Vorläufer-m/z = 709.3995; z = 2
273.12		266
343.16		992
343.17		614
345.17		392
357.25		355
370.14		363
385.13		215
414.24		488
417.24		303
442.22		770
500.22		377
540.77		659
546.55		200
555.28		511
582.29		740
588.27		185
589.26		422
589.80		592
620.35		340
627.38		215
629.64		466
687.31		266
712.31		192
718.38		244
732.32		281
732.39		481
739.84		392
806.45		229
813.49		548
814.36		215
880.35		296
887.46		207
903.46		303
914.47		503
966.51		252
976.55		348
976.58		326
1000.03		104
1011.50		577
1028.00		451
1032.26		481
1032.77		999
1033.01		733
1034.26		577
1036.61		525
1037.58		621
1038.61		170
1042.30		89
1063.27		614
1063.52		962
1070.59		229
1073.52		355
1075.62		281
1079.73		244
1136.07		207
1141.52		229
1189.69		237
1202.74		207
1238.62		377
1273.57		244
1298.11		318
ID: VENVYIEITPIK - very likely, 90%
Mods: none | Molecular formula: C66H108N14O20 | Monoisotopic mass: 1416.7864 Da | Protein match: DUF4276 family protein (Fjoh_3707, A5FDK7) | Residues: 29-40 | Precursor neutral mass: 1416.784 Da | Order not shown by the fragments: V1-E2, E7-T9, P10-K12
Fragment matches: 343.16 [b3] | 357.25 [y3] | 442.22 [b4] | 588.27 [b5-NH3] | 718.38 [b6] | 813.49 [y7] | 976.58 [y8] | 1075.62 [y9] | 1189.69 [y10]

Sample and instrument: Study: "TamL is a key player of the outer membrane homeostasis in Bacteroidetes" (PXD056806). The sample originates from Flavobacterium johnsoniae. Experimental condition: medium: CYE medium. The digestion used trypsin. MS used: timsTOF Pro.